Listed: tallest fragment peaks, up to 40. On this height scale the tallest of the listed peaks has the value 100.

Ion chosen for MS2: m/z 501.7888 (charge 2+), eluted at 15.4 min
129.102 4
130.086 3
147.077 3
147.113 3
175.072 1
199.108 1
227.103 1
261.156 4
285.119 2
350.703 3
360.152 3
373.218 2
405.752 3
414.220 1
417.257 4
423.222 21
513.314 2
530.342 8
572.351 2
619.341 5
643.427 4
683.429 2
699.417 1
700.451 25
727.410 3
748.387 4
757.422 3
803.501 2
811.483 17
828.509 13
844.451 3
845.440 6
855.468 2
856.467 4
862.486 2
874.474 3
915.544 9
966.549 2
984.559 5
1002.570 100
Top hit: SSQGIIRNK
Probability: 99%
Runners-up: none
Elemental formula: C41H75N15O14
Calculated monoisotopic mass: 1001.5618 Da
Matched intensity: 72%
Cleavages seen: 8 of 8
From protein: Cytoskeleton-associated protein 2 (CKAP2, Q8WWK9)
Position in protein: 304-312
Taxon: Homo sapiens
Measured neutral mass: 1001.563 Da
Stretches of unproven order: none
Fragment ions:
129.102 4 y1-H2O
130.086 3 y1-NH3
147.077 3 a2
147.113 3 y1
175.072 1 b2
199.108 1 unknown
227.103 1 unknown
261.156 4 y2
285.119 2 b3-H2O
350.703 3 unknown
360.152 3 b4
373.218 2 unknown
405.752 3 unknown
414.220 1 unknown
417.257 4 y3
423.222 21 unknown
513.314 2 y4-NH3
530.342 8 y4
572.351 2 unknown
619.341 5 unknown
643.427 4 y5
683.429 2 unknown
699.417 1 unknown
700.451 25 y6
727.410 3 unknown
748.387 4 unknown
757.422 3 unknown
803.501 2 unknown
811.483 17 y7-NH3
828.509 13 y7
844.451 3 unknown
845.440 6 unknown
855.468 2 unknown
856.467 4 b8
862.486 2 unknown
874.474 3 unknown
915.544 9 y8
966.549 2 unknown
984.559 5 unknown
1002.570 100 precursor

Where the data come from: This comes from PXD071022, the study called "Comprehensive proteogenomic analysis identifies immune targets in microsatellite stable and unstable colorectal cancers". organism=Homo sapiens. Peptides analyzed as is, no protease digest. Mass spectrometer used: Orbitrap Ascend.